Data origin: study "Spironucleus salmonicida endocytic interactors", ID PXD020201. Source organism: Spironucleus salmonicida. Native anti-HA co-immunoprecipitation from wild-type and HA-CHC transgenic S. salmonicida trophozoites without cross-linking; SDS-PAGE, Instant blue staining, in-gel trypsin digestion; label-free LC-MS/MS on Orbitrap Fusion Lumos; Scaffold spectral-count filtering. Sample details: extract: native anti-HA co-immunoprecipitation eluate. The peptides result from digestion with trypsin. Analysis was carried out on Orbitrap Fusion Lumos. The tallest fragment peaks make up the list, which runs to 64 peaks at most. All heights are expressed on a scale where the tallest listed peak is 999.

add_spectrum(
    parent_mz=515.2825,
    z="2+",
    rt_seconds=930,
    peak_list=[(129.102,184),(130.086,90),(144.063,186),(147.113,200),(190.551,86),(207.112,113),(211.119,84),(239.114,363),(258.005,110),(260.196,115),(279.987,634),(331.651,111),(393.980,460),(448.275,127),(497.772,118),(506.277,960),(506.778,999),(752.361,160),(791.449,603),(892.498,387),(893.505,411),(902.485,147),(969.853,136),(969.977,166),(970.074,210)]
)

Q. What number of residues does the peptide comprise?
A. Residues: 9.

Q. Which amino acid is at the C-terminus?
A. Lysine [K].

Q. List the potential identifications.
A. HTITESTLK
Certainty: 99%
Close rivals: nothing close

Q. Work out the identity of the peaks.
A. y1 (147.113), y2 (260.196), y4 (448.275), y7 (791.449), y8 (892.498), b2 (239.114), y1-18 (129.102), y1-17 (130.086), b7-18 (752.361), a2 (211.119), p-18^2+ (506.277), p-18^2+ 13C (506.778), y8 13C (893.505)

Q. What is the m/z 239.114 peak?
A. That peak, m/z 239.114, is b2: the first 2 residues (HT), charge 1+.

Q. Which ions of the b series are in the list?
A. b2.

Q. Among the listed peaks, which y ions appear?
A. y1, y2, y4, y7 and y8.